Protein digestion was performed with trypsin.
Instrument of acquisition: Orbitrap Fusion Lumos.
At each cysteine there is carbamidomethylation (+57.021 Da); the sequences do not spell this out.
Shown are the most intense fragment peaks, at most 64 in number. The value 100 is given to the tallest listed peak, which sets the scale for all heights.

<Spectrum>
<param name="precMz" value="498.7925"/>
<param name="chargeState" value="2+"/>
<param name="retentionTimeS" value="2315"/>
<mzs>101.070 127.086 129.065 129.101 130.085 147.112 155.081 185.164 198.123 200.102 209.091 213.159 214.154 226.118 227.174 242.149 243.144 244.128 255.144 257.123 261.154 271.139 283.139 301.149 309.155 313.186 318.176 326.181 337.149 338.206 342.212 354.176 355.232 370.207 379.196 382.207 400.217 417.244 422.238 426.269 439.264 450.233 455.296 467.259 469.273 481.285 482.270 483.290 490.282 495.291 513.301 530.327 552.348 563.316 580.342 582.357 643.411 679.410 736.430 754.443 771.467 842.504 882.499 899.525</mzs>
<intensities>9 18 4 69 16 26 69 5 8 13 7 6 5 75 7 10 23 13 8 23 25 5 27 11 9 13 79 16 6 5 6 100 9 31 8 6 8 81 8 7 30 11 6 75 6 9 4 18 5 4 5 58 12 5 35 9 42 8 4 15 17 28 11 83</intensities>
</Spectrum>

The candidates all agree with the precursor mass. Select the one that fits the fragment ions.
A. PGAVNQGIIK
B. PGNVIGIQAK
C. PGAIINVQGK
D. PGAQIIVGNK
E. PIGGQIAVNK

Candidate D, PGAQIIVGNK. Count of matched b and y ions: 6 for A, 5 for B, 6 for C, 16 for D and 4 for E.

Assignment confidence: 0.99
Fragment matches: y1 = 147.112, y2 = 261.154, y3 = 318.176, y4 = 417.244, y5 = 530.327, y6 = 643.411, y7 = 771.467, y8 = 842.504, y9 = 899.525, b2 = 155.081, b3 = 226.118, b4 = 354.176, b5 = 467.259, b6 = 580.342, b7 = 679.410, b8 = 736.430, y1-H2O = 129.101, y1-NH3 = 130.085, y2-H2O = 243.144, y2-NH3 = 244.128, y3-NH3 = 301.149, y4-NH3 = 400.217, y5-NH3 = 513.301, y7-NH3 = 754.443, y9-NH3 = 882.499, b4-NH3 = 337.149, b5-NH3 = 450.233, b6-NH3 = 563.316, a2 = 127.086, a3 = 198.123, a4 = 326.181, a5 = 439.264, a6 = 552.348, prec-NH3 2+ = 490.282, internal GA = 129.065, internal IV-CO = 185.164, internal AQ = 200.102, internal IV = 213.159, internal QI-CO = 214.154, internal II = 227.174, internal QI = 242.149, internal GAQ = 257.123, internal VGN = 271.139, internal AQI = 313.186, internal QII = 355.232, internal GAQI = 370.207, internal AQII = 426.269, Q immonium = 101.070